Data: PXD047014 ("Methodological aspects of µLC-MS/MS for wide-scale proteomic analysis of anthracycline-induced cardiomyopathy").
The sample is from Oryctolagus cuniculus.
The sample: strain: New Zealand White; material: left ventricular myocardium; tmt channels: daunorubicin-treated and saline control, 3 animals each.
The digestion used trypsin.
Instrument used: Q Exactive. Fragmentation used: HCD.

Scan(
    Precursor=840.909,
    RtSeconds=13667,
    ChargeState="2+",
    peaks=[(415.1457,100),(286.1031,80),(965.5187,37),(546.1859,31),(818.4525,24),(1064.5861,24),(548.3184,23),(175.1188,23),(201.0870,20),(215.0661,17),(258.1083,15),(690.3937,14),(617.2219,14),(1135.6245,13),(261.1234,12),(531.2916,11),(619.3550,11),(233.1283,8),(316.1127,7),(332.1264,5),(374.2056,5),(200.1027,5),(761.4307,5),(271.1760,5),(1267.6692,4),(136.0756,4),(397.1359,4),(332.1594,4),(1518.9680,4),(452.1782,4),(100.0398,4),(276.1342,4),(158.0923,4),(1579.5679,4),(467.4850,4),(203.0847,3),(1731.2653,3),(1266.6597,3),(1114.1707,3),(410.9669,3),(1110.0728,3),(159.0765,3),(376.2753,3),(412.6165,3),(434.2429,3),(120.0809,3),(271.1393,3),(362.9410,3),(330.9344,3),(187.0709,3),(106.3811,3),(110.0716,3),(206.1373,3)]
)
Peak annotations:
ion	m/z
y1 +R	175.1188
y4 +PYL	548.3184
y5 +A	619.3550
y6 +A	690.3937
y7 +A	761.4307
y8 +G	818.4525
y9 +F	965.5187
y10 +V	1064.5861
y11 +A	1135.6245
y12 +M	1266.6597
b1 +[Acetyl]-G	100.0398
b2 +D	215.0661
b3 +A	286.1031
b4 +E	415.1457
b5 +M	546.1859
b6 +A	617.2219
y1-NH3	158.0923
y2-NH3	271.1760
y3-NH3	434.2429
y4-NH3	531.2916
b4-H2O	397.1359
a2	187.0709
a3	258.1083
int. GAA	200.1027
int. AE	201.0870
int. MA	203.0847
int. PY-CO	233.1283
int. PY	261.1234
int. GAAA	271.1393
int. FGA	276.1342
int. DAE	316.1127
int. AEM	332.1264
int. APY	332.1594
int. PYL	374.2056
Imm-F	120.0809
Imm-Y	136.0756
y12 isotope	1267.6692
Sequences that fit:
1) [Acetyl]-GDAEMAVFGAAAPYLR [very high]
Modified residues: acetylation on the N-terminus | Molecular formula: C75H113N19O23S | Calculated monoisotopic mass: 1679.7977 Da | Share of listed intensity explained: 92% | Bonds covered: 13 of 15 | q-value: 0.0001 | Measured neutral mass: 1679.803 Da | Residues the ladder does not order: P13-L15